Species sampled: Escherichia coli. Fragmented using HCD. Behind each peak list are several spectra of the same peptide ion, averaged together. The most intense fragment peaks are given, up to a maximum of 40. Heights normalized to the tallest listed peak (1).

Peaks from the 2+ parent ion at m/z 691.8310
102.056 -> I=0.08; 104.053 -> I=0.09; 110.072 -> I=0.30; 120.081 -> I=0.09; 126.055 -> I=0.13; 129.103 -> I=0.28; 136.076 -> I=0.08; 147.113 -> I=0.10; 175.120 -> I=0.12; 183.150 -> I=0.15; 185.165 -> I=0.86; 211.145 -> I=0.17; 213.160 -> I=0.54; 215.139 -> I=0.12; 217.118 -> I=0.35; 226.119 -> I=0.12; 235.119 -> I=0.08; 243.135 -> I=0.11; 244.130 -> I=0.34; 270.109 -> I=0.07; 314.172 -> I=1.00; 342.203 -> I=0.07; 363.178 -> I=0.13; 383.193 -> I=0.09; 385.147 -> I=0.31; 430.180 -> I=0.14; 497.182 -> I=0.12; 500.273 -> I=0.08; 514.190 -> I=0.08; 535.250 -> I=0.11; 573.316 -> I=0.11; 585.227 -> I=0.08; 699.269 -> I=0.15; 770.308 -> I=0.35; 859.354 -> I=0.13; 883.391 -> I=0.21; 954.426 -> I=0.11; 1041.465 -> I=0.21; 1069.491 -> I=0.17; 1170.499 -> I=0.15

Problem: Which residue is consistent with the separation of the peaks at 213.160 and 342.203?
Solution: The interval measures 129.043 and matches glutamate (E), residue mass 129.043.

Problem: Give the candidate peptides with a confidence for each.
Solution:
1. VLESAIANAEHND: 0.99

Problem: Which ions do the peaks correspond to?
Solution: 102.056 [immonium E], 110.072 [immonium H], 185.165 [a2], 213.160 [b2], 215.139 [internal-LE-CO], 243.135 [internal-LE], 342.203 [b3], 385.147 [y3], 500.273 [b5], 514.190 [y4], 585.227 [y5], 699.269 [y6], 770.308 [y7], 883.391 [y8], 954.426 [y9], 1041.465 [y10], 1170.499 [y11]